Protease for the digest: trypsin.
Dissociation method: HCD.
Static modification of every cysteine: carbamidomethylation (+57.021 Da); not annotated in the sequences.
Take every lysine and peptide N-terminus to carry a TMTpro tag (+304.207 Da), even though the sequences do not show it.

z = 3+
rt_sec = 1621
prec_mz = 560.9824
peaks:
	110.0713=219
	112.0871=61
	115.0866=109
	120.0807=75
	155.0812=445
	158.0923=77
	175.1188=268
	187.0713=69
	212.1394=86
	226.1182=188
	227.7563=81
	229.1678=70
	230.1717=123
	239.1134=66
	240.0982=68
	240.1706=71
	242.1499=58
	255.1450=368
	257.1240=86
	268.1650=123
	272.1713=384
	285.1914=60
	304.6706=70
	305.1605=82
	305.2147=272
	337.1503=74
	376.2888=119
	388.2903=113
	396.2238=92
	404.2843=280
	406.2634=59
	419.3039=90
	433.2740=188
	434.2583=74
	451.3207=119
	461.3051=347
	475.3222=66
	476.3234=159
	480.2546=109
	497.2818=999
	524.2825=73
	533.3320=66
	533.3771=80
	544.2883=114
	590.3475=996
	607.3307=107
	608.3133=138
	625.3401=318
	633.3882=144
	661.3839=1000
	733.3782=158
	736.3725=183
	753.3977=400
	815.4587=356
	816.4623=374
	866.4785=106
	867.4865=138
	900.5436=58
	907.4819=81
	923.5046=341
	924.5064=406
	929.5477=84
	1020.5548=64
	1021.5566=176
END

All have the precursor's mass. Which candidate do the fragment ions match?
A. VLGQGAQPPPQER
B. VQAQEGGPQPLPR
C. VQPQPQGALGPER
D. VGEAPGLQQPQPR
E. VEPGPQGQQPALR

VGEAPGLQQPQPR, option D. Looking at matched b and y ions, we get 2 for A, 3 for B, 3 for C, 13 for D and 3 for E.

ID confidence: 99%
Matched peaks: imm R-NH3 112.0871 | internal PG 155.0812 | y1-NH3 158.0923 | y1 175.1188 | internal GE 187.0713 | internal QP 226.1182 | internal LQ 242.1499 | y2-NH3 255.1450 | internal QQ 257.1240 | internal PGL 268.1650 | y2 272.1713 | tag ion 305.2147 | a1 376.2888 | internal PGLQ 396.2238 | b1 404.2843 | b2 461.3051 | y4-NH3 480.2546 | y4 497.2818 | internal PGLQQ 524.2825 | b3 590.3475 | y5-NH3 608.3133 | y5 625.3401 | a4 633.3882 | b4 661.3839 | y6-NH3 736.3725 | y6 753.3977 | b6 815.4587 | b6+i 816.4623 | y7 866.4785 | y8 923.5046 | y9 1020.5548